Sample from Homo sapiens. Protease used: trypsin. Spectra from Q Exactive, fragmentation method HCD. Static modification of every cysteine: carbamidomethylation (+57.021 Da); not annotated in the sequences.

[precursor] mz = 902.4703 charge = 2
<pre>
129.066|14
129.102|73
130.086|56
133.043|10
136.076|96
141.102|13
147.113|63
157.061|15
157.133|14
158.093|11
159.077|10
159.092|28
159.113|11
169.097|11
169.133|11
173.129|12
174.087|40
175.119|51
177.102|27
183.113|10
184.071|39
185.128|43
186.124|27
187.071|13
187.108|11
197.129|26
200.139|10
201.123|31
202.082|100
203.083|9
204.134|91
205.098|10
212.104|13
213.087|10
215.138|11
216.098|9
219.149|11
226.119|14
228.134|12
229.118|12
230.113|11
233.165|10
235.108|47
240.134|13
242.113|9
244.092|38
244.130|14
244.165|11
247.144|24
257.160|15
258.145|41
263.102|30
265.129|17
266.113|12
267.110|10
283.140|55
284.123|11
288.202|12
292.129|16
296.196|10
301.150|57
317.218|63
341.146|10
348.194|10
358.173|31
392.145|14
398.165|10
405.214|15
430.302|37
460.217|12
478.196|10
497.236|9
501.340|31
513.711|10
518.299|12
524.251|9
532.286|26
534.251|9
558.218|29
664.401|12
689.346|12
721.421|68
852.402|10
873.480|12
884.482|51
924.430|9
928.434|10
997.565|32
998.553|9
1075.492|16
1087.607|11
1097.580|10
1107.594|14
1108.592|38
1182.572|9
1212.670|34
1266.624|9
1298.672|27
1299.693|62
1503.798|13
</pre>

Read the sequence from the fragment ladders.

The precursor at m/z 902.4703 with charge 2+ has a neutral mass of 1802.926 Da.

Stepping through the y ions from the C-terminus, beginning from water plus a proton (19.018):
y1 147.113: +128.095 = K
y2 204.134: +57.021 = G
y3 317.218: +113.084 = L/I
y4 430.302: +113.084 = L/I
y5 501.340: +71.038 = A
y6 664.401: +163.061 = Y
y7 721.421: +57.020 = G
y8 884.482: +163.061 = Y
y9 997.565: +113.083 = L/I
y11 1212.670: +215.105 = a gap that may be N + T, or Q + S (this step gives no order)
y12 1299.693: +87.023 = S
y14 1503.798: +204.105 = a gap that may be F + G (this step gives no order)
From the last y ion up to MH+: 300.14 = a gap that may be H + Y, or N + W (this step gives no order)

b series, read from the N-terminus, beginning at a proton (1.007):
b2 202.082: +201.075 = a gap that may be N + S (this step gives no order)
b3 301.150: +99.068 = V
b4 358.173: +57.023 = G

Given the precursor mass, the b ion at 358.173 and the y ion at 1299.693 break bonds that are 147.07 apart: F

Together the steps give <gap 201.075>VGFS<gap 215.105>LYGYALLGK, with each open stretch written as its mass. Read L as L or I.

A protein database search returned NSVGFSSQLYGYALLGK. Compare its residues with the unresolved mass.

NS accounts for the 201.075 gap (calc. 201.075).
SQ accounts for the 215.105 gap (calc. 215.091).
Its calculated mass is 1802.920 Da, and the precursor gives 1802.926.

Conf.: 99%
Fragment assignments:
147.113 y1+
204.134 y2+
317.218 y3+
430.302 y4+
501.340 y5+
664.401 y6+
721.421 y7+
884.482 y8+
997.565 y9+
1212.670 y11+
1299.693 y12+
1503.798 y14+
202.082 b2+
301.150 b3+
358.173 b4+
129.102 y1-H2O+
130.086 y1-NH3+
186.124 y2-H2O+
187.108 y2-NH3+
1108.592 y10-NH3+
184.071 b2-H2O+
283.140 b3-H2O+
284.123 b3-NH3+
341.146 b4-NH3+
174.087 a2+
157.133 internal-AL-CO
177.102 internal-GF-CO
185.128 internal-AL
205.098 internal-GF
216.098 internal-SQ
226.119 internal-SVG-H2O
235.108 internal-FS
244.130 internal-SVG
292.129 internal-GFS
348.194 internal-YAL
405.214 internal-QLY
497.236 internal-LYGY
136.076 immonium Y